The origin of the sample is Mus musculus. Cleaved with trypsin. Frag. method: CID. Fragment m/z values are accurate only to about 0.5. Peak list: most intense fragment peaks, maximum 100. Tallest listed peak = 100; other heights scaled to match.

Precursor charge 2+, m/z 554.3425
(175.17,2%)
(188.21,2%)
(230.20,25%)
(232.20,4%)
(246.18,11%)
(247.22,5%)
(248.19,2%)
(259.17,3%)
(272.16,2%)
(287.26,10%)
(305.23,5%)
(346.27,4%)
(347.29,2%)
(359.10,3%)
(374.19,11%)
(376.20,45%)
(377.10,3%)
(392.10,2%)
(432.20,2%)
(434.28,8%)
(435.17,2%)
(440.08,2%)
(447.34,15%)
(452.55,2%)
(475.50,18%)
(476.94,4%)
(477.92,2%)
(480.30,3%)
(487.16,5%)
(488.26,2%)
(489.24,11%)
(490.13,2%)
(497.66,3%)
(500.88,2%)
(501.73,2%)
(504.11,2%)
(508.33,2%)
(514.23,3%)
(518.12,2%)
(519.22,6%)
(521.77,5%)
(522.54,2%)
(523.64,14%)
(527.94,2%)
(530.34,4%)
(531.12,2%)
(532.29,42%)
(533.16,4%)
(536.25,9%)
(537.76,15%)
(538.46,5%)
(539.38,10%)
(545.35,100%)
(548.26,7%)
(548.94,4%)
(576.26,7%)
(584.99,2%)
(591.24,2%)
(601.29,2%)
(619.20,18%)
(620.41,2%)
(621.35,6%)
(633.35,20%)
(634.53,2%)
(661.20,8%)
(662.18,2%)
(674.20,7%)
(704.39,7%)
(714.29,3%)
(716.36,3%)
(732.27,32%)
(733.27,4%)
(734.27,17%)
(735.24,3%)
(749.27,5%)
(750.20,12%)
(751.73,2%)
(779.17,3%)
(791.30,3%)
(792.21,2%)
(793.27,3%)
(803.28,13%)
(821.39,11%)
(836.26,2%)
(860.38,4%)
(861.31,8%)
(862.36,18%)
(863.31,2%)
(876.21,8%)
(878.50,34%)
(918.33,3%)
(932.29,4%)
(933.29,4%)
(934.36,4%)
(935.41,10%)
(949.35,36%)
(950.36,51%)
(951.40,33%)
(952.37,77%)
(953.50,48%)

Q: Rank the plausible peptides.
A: (+229.16)-GSTGSLK(+229.16)
Chance of being right: 0.99

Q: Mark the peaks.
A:
259.17: a1
287.26: b1
374.19: b2
376.20: y1
377.10: y1+i
447.34: a3
489.24: y2
490.13: y2+i
514.23: b4-H2O
532.29: b4
533.16: b4+i
545.35: prec-H2O²⁺
576.26: y3
601.29: b5-H2O
619.20: b5
633.35: y4
634.53: y4+i
714.29: b6-H2O
716.36: y5-H2O
732.27: b6
733.27: b6+i
734.27: y5
735.24: y5+i
821.39: y6